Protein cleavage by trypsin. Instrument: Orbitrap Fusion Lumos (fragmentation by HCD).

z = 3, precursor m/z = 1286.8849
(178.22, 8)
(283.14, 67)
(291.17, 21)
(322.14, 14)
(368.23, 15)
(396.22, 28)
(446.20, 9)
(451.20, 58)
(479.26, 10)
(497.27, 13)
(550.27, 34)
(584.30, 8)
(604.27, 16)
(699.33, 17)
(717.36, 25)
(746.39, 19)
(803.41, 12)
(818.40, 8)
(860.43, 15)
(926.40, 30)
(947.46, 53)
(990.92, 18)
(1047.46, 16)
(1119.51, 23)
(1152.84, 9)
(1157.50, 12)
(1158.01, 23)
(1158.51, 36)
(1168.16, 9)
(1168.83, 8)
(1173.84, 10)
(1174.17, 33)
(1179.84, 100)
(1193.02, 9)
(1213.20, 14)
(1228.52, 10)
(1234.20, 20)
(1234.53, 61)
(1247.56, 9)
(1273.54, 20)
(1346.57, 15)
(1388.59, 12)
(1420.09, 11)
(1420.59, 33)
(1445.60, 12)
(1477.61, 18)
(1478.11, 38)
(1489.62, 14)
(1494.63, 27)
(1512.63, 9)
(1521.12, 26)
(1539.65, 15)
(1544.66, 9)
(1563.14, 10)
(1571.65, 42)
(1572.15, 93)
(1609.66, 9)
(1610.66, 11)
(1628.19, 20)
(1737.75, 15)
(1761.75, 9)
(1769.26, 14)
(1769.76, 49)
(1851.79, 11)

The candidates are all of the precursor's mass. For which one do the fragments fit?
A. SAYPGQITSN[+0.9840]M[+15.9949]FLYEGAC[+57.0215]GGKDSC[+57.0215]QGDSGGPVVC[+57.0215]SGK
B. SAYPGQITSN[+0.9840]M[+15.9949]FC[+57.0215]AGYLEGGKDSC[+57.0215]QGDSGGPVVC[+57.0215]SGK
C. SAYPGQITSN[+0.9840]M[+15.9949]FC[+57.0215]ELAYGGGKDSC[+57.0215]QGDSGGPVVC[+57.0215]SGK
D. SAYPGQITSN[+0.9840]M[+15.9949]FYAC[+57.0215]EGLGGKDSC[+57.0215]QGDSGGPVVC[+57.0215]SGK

Answer: B
For the b and y ions, the match counts are 25 for A, 29 for B, 26 for C and 25 for D.

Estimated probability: 0.98
Labelled peaks: {"internal-PGQ": 283.14, "y3": 291.17, "b3": 322.14, "internal-PGQI": 396.22, "internal-YPGQ": 446.20, "y4": 451.20, "internal-PGQIT": 497.27, "y5": 550.27, "internal-PGQITS": 584.30, "b6": 604.27, "b7": 717.36, "y7": 746.39, "y8": 803.41, "b8": 818.40, "y9": 860.43, "y19^2": 926.40, "y10": 947.46, "y20^2": 990.92, "y21^2": 1047.46, "y12": 1119.51, "y23^2": 1157.50, "y23^2 isotope": 1158.01, "y23^2 2nd isotope": 1158.51, "y34^3": 1179.84, "y24^2": 1193.02, "y35^3": 1234.20, "y35^3 isotope": 1234.53, "y13": 1247.56, "y26^2": 1346.57, "y27^2": 1420.09, "y27^2 isotope": 1420.59, "y28-64^2": 1445.60, "y28^2": 1477.61, "y28^2 isotope": 1478.11, "y15": 1494.63, "y29^2": 1521.12, "y30-64^2": 1539.65, "y30-17^2": 1563.14, "y30^2": 1571.65, "y30^2 isotope": 1572.15, "y16": 1609.66, "y16 isotope": 1610.66, "y31^2": 1628.19, "y17": 1737.75, "y34^2": 1769.26, "y34^2 isotope": 1769.76, "y19": 1851.79}